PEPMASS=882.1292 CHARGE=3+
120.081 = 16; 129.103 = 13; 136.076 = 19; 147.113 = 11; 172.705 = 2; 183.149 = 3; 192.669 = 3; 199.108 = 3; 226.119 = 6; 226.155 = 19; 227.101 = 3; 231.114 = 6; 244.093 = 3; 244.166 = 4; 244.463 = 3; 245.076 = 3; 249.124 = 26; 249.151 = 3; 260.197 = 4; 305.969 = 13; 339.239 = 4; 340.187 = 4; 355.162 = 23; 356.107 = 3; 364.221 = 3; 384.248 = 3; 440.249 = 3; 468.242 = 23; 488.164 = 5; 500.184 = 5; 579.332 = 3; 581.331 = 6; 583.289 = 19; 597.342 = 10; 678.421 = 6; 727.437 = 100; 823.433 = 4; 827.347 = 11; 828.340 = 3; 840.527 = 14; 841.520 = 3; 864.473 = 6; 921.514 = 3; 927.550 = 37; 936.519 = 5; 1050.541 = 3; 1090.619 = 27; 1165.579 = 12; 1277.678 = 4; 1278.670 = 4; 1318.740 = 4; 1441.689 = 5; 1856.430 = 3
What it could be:
1. EFPKLPELNEEDLYSIPQEILK (90%)
PTMs: none
Error: -1.0 ppm
Matched intensity: 72%
Cleavages seen: 8 of 21
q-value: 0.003
Source protein: Beta sliding clamp (dnaN, Q18C88)
Position in protein: 114-135
Taxon: Clostridioides difficile
Stretches of unproven order: E1-E11, P17-I20
Peaks accounted for: 120.08: F immonium; 129.10: y1-H2O; 136.08: Y immonium; 147.11: y1; 199.11: internal-PE-CO; 226.12: internal-PQ; 226.16: internal-PK; 227.10: internal-PE; 244.09: internal-NE; 245.08: internal-ED; 249.12: a2; 260.20: y2; 339.24: internal-PKL; 340.19: internal-LPE; 355.16: internal-PQE; 364.22: y6 2+; 488.16: internal-NEED; 581.33: internal-PQEIL; 597.34: b5-H2O; 678.42: internal-PKLPEL; 727.44: y6; 823.43: b7-H2O; 840.53: y7; 927.55: y8; 936.52: b8-H2O; 1090.62: y9; 1318.74: y11; 1441.69: b12

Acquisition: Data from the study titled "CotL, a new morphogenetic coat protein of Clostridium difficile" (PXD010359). Sampled organism(s): Clostridioides difficile 630. Digest: trypsin. Instrument: Q Exactive HF, HCD.